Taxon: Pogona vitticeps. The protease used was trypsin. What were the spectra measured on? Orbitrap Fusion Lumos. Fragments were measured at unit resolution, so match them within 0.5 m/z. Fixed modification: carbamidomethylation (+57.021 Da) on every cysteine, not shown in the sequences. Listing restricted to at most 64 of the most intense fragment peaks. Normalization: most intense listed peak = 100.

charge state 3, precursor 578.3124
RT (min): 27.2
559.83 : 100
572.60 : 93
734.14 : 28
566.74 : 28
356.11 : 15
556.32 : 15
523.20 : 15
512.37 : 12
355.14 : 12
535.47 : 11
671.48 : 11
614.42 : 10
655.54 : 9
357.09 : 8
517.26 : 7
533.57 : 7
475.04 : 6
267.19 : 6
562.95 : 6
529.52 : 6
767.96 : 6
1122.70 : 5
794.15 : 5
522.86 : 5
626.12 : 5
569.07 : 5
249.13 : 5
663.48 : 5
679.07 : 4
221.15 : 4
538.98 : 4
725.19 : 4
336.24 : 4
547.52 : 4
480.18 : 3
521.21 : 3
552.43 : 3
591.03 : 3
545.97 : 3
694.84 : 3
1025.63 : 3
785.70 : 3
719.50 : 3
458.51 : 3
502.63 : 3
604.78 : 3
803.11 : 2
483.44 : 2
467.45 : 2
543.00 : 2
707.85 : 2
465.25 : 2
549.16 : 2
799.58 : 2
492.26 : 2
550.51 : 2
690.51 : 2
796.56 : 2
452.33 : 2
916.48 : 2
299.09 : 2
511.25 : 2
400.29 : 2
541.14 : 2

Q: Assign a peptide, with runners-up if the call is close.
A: EHSEKPPEKPVKAEK, confident

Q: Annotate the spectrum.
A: 249.13 -> b2-18; 267.19 -> b2; 355.14 -> b9(3+) or b6(2+); 523.20 -> b9-18(2+) or b9-17(2+); 535.47 -> y14(3+); 556.32 -> y5-18; 572.60 -> parent-18(3+); 626.12 -> y11(2+); 671.48 -> y6; 734.14 -> y13(2+); 799.58 -> y7; 1025.63 -> y9; 1122.70 -> y10

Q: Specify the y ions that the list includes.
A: y6, y7, y9, y10, y11, y13 and y14.

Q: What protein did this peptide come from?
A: Microtubule-associated protein 1A isoform X1 (MAP1A, A0ABM5EWX5), residues 575 to 589.